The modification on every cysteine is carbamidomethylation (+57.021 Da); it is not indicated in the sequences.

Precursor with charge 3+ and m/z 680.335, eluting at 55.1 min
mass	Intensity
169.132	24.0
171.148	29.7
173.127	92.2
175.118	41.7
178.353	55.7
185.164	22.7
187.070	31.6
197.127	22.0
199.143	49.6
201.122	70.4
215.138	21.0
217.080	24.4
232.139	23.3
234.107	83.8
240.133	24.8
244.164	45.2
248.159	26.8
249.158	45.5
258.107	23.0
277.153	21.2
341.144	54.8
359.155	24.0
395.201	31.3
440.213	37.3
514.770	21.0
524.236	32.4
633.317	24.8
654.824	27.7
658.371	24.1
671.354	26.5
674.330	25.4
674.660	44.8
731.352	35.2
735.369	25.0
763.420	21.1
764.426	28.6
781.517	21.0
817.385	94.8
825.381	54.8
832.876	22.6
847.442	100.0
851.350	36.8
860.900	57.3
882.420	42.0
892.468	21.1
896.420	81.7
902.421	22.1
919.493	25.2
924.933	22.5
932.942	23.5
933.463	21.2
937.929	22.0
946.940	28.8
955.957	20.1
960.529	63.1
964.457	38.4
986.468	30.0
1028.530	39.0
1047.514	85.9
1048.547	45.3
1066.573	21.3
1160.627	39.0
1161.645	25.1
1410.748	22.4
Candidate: RQSMLDEIERDFEAATK, probability 0.90
Mods: none
Matched intensity: 18%
Bond coverage: 5 of 16
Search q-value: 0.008
Observed mass: 2037.983 Da
Order taken from the database: R1-D6, E7-E13
Interpreted peaks: 248.159 (y2) | 654.824 (y11++) | 674.330 (parent-H2O+++) | 674.660 (parent-NH3+++) | 731.352 (b6) | 825.381 (b13++) | 860.900 (b14++) | 896.420 (b15++) | 932.942 (y16-H2O++) | 937.929 (b16-H2O++) | 946.940 (b16++)

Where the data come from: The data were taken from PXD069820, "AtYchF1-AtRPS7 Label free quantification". Species of origin: Arabidopsis thaliana. Sample conditions: material: whole seedlings; time: 11 days old. Proteins were subjected to digestion with trypsin. Fragmentation by HCD; spectra measured on Orbitrap Fusion Lumos.